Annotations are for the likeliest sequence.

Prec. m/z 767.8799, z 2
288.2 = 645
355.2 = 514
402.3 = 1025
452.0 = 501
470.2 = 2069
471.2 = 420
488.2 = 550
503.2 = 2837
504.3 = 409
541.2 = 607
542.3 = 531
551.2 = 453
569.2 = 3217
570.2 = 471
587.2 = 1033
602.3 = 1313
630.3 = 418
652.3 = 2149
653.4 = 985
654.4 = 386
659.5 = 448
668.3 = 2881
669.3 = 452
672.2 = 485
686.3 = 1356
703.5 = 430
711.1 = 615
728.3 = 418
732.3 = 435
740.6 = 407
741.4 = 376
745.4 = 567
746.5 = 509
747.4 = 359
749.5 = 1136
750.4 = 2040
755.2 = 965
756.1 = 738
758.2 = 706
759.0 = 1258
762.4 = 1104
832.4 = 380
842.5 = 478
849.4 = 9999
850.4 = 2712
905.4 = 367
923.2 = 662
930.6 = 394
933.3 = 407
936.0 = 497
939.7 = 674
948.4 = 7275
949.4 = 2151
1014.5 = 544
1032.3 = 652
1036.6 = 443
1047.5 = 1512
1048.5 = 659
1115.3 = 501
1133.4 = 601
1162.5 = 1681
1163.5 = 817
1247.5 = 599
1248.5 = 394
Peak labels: 288.2 y2 | 402.3 y3 | 503.2 y4 | 602.3 y5 | 762.4 y6 | 849.4 y7 | 948.4 y8 | 1047.5 y9 | 1162.5 y10 | 703.5 y13++ | 488.2 b5 | 587.2 b6 | 686.3 b7 | 933.3 b9 | 1032.3 b10 | 1133.4 b11 | 1247.5 b12 | 832.4 y7-NH3 | 355.2 b4-H2O | 470.2 b5-H2O | 569.2 b6-H2O | 668.3 b7-H2O | 1014.5 b10-H2O | 905.4 a9 | 759.0 precursor-H2O++ | 471.2 b5-H2O isotope | 504.3 y4 isotope | 669.3 b7-H2O isotope | 850.4 y7 isotope | 949.4 y8 isotope | 1048.5 y9 isotope | 1163.5 y10 isotope | 1248.5 b12 isotope
Likeliest peptide: EGSVDVVSC(+57.02)VTNLR, confident
Chemical formula: C62H107N19O24S
Calculated mass: 1533.7457 Da
Cleavages seen: 10 of 13
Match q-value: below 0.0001
Precursor neutral mass: 1533.745 Da
Residues whose order the peaks leave open: G2-V4, L13-R14

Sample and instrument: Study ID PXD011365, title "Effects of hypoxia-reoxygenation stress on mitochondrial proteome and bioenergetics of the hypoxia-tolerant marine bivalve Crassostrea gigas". In terms of species, the sample is from Magallana gigas. The sample: material: gill mitochondria; extract: phosphoprotein-enriched mitochondrial proteins. Protease: trypsin. Tandem mass spectra were obtained by CID. Fragment m/z values are accurate only to about 0.5.